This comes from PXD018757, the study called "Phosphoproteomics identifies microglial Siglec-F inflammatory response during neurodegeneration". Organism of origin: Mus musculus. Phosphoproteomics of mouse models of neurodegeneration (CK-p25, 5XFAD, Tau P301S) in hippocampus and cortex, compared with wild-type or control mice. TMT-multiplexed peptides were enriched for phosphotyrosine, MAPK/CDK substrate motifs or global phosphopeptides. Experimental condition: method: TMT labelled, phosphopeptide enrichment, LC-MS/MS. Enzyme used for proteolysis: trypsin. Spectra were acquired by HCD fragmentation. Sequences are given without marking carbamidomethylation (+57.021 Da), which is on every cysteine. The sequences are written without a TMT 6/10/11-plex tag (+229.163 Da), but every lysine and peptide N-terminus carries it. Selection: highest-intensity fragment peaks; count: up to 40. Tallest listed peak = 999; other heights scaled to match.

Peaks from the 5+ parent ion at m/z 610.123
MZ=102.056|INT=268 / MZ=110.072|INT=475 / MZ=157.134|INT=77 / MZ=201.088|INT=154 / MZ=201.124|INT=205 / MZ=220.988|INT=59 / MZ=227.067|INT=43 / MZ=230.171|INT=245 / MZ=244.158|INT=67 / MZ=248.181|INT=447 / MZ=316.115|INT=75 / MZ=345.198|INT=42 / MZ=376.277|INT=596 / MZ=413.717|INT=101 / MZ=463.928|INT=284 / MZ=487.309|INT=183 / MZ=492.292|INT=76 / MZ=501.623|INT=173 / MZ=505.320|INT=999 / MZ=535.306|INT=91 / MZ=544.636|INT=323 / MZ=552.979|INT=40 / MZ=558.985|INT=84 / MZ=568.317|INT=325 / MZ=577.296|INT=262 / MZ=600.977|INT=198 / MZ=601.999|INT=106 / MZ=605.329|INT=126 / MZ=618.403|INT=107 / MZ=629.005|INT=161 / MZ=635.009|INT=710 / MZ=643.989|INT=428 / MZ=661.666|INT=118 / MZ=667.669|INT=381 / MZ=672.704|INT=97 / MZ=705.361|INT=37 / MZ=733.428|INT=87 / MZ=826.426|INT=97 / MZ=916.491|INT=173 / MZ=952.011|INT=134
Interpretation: HSSLGDHKS(ph)LEAEALAEDIEK (95%)
Calculated monoisotopic mass: 3045.5628 Da
Cleavages seen: 10 of 20
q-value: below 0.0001
Source protein: SLIT-ROBO Rho GTPase-activating protein 3 (Srgap3, Q812A2)
Protein positions: 946-966
Organism: Mus musculus
Peaks accounted for: 102.06 is imm. E | 110.07 is imm. H | 201.09 is int. EA | 201.12 is int. SL | 230.17 is tag ion | 244.16 is y(2)-H2O²⁺ | 316.12 is int. AED | 376.28 is y(1) | 413.72 is b(6)²⁺ | 487.31 is y(2)-H2O | 505.32 is y(2) | 577.30 is b(11)³⁺ | 600.98 is b(12)³⁺ | 618.40 is y(3) | 643.99 is b(13)³⁺ | 667.67 is b(14)³⁺ | 705.36 is b(15)³⁺ | 733.43 is y(4) | 826.43 is b(6) | 916.49 is y(6)-NH3 | 952.01 is b(14)-H3PO4²⁺